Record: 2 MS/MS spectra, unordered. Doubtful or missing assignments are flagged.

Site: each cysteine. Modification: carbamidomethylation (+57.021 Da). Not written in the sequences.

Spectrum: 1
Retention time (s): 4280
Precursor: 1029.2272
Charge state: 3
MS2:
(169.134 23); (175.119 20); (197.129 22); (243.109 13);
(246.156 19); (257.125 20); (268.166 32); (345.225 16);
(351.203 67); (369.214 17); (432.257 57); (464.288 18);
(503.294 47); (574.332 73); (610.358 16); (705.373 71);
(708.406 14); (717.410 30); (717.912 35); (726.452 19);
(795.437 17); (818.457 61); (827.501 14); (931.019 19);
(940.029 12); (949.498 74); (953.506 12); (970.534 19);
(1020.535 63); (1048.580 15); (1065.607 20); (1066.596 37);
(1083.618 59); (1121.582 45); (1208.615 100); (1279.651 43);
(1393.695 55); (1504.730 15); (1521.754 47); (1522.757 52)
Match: DGTRLK[+42.0106]GTVLPVATIQNASTAMLMAASVAR, highly likely, 85% / [+42.0106]-DGTRLKGTVLPVATIQNASTAMLMAASVAR, less likely, 15%
Ions assigned (top candidate): 1208.615 y(12), 949.498 y(9), 574.332 y(6), 705.373 y(7), 1020.535 y(10), 818.457 y(8), 1083.618 b(10), 432.257 y(4), 1393.695 y(14), 1522.757 y(15) 13C, 1521.754 y(15), 503.294 y(5), 1121.582 y(11), 1279.651 y(13), 1066.596 b(10)-NH3, 717.912 b(14)-H2O++ 13C, 268.166 int. PVA, 717.410 b(14)-H2O++, 169.134 int. PV-CO, 197.129 int. PV, 175.119 y(1), 1065.607 b(10)-H2O, 246.156 y(2), 931.019 b(18)-NH3++, 970.534 b(9), 369.214 int. PVAT, 345.225 y(3), 610.358 int. PVATIQ, 1504.730 y(15)-NH3, 243.109 int. QN, 953.506 y(19)++

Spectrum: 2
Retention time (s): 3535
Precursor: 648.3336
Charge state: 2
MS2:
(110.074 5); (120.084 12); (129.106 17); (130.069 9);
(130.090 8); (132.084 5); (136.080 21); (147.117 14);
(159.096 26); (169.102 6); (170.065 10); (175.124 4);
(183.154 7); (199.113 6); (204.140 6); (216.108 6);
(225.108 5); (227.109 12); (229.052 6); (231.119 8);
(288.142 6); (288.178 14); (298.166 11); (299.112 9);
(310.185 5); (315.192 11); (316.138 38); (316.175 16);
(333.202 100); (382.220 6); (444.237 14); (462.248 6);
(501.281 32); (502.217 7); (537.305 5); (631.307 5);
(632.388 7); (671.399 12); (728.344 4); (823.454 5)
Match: [+42.0106]-GWPEIGIPAEGK, about even, 60%
Ions assigned: -

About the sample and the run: This one is from Homo sapiens. Fragmentation by HCD.